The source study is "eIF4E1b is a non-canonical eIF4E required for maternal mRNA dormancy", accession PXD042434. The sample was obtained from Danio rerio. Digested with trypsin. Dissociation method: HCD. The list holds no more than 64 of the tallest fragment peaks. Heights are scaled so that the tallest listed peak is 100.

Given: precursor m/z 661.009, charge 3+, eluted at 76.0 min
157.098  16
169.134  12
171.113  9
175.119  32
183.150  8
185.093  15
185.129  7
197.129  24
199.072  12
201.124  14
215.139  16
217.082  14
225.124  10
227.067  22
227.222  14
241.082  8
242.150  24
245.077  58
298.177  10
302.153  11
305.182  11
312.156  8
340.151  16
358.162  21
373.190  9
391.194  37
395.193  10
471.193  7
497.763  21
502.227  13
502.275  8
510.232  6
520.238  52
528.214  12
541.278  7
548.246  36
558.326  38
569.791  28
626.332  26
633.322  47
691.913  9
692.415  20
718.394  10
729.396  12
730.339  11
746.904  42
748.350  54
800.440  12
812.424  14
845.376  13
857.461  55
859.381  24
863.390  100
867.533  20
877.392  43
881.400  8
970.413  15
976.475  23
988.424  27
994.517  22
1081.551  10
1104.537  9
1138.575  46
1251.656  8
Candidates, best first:
1) EDLMGLAIGSHGANIQQAR (confidence 90%)
Modified residues: none | Formula: C82H137N27O28S | Calculated monoisotopic mass: 1979.9847 Da | Bonds covered: 13 of 18 | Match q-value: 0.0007
Peak assignments:
* 175.119 = y1
* 502.275 = y4
* 729.396 = y6
* 800.440 = y7
* 857.461 = y8
* 994.517 = y9
* 497.763 = y9++
* 1081.551 = y10
* 541.278 = y10++
* 1138.575 = y11
* 569.791 = y11++
* 1251.656 = y12
* 626.332 = y12++
* 718.394 = y14++
* 746.904 = y15++
* 812.424 = y16++
* 245.077 = b2
* 358.162 = b3
* 730.339 = b7
* 227.067 = b2-H2O
* 340.151 = b3-H2O
* 471.193 = b4-H2O
* 528.214 = b5-H2O
* 217.082 = a2
* 242.150 = internal-GLA
* 302.153 = internal-LMG
* 373.190 = internal-MGLA